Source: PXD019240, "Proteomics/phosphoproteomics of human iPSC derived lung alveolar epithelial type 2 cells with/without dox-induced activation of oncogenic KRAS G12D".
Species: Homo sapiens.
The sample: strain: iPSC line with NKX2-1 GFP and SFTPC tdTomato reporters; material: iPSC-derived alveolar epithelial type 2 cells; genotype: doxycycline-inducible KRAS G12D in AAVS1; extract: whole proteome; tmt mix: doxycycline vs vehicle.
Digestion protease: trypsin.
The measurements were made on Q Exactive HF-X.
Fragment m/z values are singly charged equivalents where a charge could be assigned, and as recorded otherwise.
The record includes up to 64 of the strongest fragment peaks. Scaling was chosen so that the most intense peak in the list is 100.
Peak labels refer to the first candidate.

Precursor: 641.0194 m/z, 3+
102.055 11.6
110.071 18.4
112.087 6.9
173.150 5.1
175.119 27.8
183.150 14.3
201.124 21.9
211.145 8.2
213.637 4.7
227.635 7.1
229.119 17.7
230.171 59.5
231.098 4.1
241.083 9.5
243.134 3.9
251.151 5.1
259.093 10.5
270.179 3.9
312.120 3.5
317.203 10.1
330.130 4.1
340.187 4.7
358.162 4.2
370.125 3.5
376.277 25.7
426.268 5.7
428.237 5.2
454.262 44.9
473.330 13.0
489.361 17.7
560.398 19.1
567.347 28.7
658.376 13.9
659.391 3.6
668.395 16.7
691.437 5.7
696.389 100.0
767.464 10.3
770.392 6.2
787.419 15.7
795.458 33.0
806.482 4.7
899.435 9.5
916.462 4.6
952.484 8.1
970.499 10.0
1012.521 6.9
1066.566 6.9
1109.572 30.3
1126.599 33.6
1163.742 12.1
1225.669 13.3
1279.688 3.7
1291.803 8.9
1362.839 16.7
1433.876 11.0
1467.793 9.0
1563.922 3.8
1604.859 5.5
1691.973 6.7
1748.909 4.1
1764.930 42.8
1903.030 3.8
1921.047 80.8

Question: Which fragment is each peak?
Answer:
102.06,Imm-E
110.07,Imm-H
112.09,Imm-R-NH3
175.12,y1
183.15,int. PL-CO
201.12,int. EV-CO
211.15,int. PL
227.64,b2^2
229.12,int. EV
230.17,cleaved tag
231.10,int. EE-CO
241.08,int. EE-H2O
243.13,int. LE
251.15,int. HL
259.09,int. EE
317.20,b1
340.19,int. PLE
426.27,a2
428.24,y3-NH3
454.26,b2
567.35,b3
658.38,y5
668.40,a4
696.39,b4
767.46,a5
770.39,y6-NH3
787.42,y6
795.46,b5
899.44,y7-NH3
916.46,y7
1012.52,y8-NH3
1109.57,y9-NH3
1126.60,y9
1225.67,y10
1467.79,y12
1604.86,y13
1921.05,precursor

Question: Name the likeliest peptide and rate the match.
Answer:
* (tmt)-SHLEVPLEENVNRR	99%

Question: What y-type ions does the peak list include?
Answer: y1, y5, y6, y7, y9, y10, y12 and y13.

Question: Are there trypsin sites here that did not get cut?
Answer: 1 altogether: after R13.